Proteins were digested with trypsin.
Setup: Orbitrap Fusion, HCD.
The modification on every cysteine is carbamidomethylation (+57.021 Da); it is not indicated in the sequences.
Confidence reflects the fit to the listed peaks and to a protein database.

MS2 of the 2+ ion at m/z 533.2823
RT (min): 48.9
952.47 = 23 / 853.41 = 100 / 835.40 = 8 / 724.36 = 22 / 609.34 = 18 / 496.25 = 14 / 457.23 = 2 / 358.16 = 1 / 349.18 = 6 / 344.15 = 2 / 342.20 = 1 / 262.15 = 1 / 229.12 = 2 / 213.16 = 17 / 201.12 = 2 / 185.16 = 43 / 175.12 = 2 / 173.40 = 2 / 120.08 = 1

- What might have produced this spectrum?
  IVEDLFSSR
Reliability: near certain, 99%

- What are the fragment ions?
  120.08 [immonium F], 175.12 [y1], 185.16 [a2], 201.12 [internal VE-28], 213.16 [b2], 229.12 [internal VE], 262.15 [y2], 342.20 [b3], 344.15 [internal VED], 349.18 [y3], 358.16 [internal EDL], 457.23 [b4], 496.25 [y4], 609.34 [y5], 724.36 [y6], 835.40 [y7-18], 853.41 [y7], 952.47 [y8]

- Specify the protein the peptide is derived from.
  ATP synthase subunit delta (atpD2, A0A0D8FWA4), residues 170 to 178.

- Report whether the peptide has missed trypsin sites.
  Count: 0.

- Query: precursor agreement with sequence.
  The m/z should be 533.2824 in theory, so the error is -0.2 ppm.